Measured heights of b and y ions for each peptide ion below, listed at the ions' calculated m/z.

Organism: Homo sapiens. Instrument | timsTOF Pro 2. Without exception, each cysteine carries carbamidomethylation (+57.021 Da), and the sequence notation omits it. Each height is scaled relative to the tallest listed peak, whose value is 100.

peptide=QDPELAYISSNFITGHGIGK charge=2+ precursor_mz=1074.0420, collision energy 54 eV
341.146; 63 [b3]
374.240; 100 [y4]
470.188; 30 [b4]
568.320; 49 [y6]
583.272; 26 [b5]
654.309; 48 [b6]
669.368; 34 [y7]
782.452; 41 [y8]
817.373; 35 [b7]
929.520; 41 [y9]
1130.595; 51 [y11]
1217.627; 31 [y12]
1330.711; 32 [y13]
1564.812; 35 [y15]

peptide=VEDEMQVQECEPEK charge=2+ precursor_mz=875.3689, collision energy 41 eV
229.118; 63 [b2]
344.145; 50 [b3]
373.208; 100 [y3]
473.188; 92 [b4]
502.251; 48 [y4]
604.228; 53 [b5]
662.281; 39 [y5]
732.287; 35 [b6]
791.324; 39 [y6]
831.355; 54 [b7]
919.383; 97 [y7]
959.414; 42 [b8]
1018.451; 54 [y8]
1088.456; 34 [b9]
1146.510; 63 [y9]
1277.550; 43 [y10]

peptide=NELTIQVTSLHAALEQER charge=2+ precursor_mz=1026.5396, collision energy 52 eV
357.177; 99 [b3]
458.225; 53 [b4]
674.347; 59 [y5]
699.367; 77 [b6]
798.436; 85 [b7]
816.421; 78 [y7]
1254.644; 100 [y11]

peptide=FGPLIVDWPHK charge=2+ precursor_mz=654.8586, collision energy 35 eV
302.150; 24 [b3]
381.224; 60 [y3]
415.234; 83 [b4]
528.318; 55 [b5]
567.304; 51 [y4]
682.331; 52 [y5]
781.399; 82 [y6]
894.483; 42 [y7]
1007.567; 100 [y8]
1104.620; 34 [y9]

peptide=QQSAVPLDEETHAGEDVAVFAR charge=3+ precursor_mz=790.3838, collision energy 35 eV
257.124; 33 [b2]
344.156; 37 [b3]
415.194; 53 [b4]
514.262; 30 [b5]
563.330; 32 [y5]
586.296; 46 [y11^2+]
662.398; 14 [y6]
701.341; 46 [y13^2+]
777.425; 15 [y7]
928.445; 100 [y17^2+]
963.489; 20 [y9]
977.979; 28 [y18^2+]
1013.497; 22 [y19^2+]
1034.526; 29 [y10]
1057.013; 22 [y20^2+]

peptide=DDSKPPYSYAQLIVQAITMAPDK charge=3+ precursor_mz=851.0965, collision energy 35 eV
359.193; 53 [y3]
430.230; 41 [y4]
543.241; 51 [b5]
626.778; 100 [b11^2+]
662.318; 21 [y6]
683.320; 56 [b12^2+]
739.862; 67 [b13^2+]
749.919; 37 [y14^2+]
775.402; 10 [y7]
803.357; 12 [b7]
846.439; 42 [y8]
853.425; 40 [b15^2+]
888.944; 43 [b16^2+]
890.389; 22 [b8]
974.498; 35 [y9]
1073.566; 24 [y10]
1124.490; 31 [b10]
1203.088; 37 [b22^2+]

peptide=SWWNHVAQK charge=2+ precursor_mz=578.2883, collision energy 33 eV
275.171; 39 [y2]
445.277; 36 [y4]
582.336; 31 [y5]
696.379; 20 [y6]
711.300; 18 [b5]
810.368; 3 [b6]
881.405; 17 [b7]
882.458; 100 [y7]
1009.464; 20 [b8]

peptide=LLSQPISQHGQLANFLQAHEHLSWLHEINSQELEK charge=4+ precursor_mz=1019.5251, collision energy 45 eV
389.239; 100 [y3]
442.266; 66 [b4]
539.319; 68 [b5]
613.804; 30 [y10^2+]
646.341; 52 [y5]
651.862; 78 [b12^2+]
687.380; 86 [b13^2+]
733.373; 46 [y6]
806.902; 43 [y13^2+]
817.936; 60 [b15^2+]
847.416; 21 [y7]
863.444; 63 [y14^2+]
867.493; 36 [b8]
874.478; 67 [b16^2+]
931.973; 75 [y15^2+]
960.500; 27 [y8]
1065.024; 62 [y17^2+]
1089.542; 36 [y9]
1100.543; 59 [y18^2+]
1107.077; 65 [b20^2+]
1226.601; 23 [y10]
1373.754; 27 [b13]
1493.775; 45 [b26^2+]

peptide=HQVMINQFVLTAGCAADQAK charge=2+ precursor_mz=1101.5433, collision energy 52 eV
266.125; 95 [b2]
365.193; 100 [b3]
496.234; 82 [b4]
532.273; 67 [y5]
603.310; 88 [y6]
609.318; 67 [b5]
723.361; 70 [b6]
820.362; 84 [y8]
851.419; 51 [b7]
891.399; 64 [y9]
992.447; 26 [y10]
1105.531; 80 [y11]
1204.599; 60 [y12]
1210.640; 57 [b10]